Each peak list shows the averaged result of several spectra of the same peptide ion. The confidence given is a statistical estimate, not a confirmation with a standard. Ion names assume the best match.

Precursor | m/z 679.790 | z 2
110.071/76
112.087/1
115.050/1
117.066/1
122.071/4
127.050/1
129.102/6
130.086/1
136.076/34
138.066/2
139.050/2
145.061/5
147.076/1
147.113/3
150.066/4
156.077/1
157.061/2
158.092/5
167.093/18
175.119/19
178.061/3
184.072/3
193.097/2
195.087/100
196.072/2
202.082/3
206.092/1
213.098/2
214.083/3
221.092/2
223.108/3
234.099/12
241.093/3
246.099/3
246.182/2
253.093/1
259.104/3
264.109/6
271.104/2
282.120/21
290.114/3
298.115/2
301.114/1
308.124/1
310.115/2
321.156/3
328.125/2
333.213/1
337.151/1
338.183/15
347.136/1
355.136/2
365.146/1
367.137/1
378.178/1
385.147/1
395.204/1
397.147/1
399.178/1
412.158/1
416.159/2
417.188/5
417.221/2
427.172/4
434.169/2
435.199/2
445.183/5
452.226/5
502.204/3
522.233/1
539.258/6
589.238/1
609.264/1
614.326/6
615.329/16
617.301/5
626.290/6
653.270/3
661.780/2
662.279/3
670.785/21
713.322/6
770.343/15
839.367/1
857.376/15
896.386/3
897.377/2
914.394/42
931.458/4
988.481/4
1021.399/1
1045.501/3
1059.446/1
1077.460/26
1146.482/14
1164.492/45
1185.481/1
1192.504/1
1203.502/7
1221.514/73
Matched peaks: 110.071 imm H, 112.087 imm R-NH3, 115.050 int GG, 117.066 int GS-CO, 127.050 int GS-H2O, 136.076 imm Y, 145.061 int GS, 158.092 y1-NH3+, 167.093 a2+, 175.119 y1+, 184.072 int GSG-H2O, 193.097 int YG-CO, 195.087 b2+, 202.082 int GSG, 221.092 int YG, 264.109 b3-H2O+, 282.120 b3+, 290.114 int GSY-H2O, 308.124 int GSY, 321.156 y2-NH3+, 338.183 y2+, 365.146 int GSYG, 378.178 y3-NH3+, 395.204 y3+, 417.188 a4+, 427.172 b4-H2O+, 435.199 y4-NH3+, 445.183 b4+, 452.226 y4+, 502.204 b5+, 522.233 y5-NH3+, 539.258 y5+, 589.238 b6+, 609.264 y6-NH3+, 626.290 y6+, 670.785 precursor-H2O++, 713.322 y7+, 770.343 y8+, 839.367 y9-H2O+, 857.376 y9+, 896.386 y10-H2O+, 897.377 y10-NH3+, 914.394 y10+, 1021.399 b12+, 1059.446 y11-H2O+, 1077.460 y11+, 1146.482 y12-H2O+, 1164.492 y12+, 1203.502 y13-H2O+, 1221.514 y13+
ID: HGSYGSGSSSGGYR
Confidence in the match: confident, 99%
Competing matches: none found
Share of listed intensity explained: 82%
Bonds covered: 13 of 13
Protein: Keratin, type II cytoskeletal 1 (KRT1, P04264)
Location: 575-588
Order not shown by the fragments: none

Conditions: The material is from Homo sapiens. For these spectra the fragmentation method was HCD.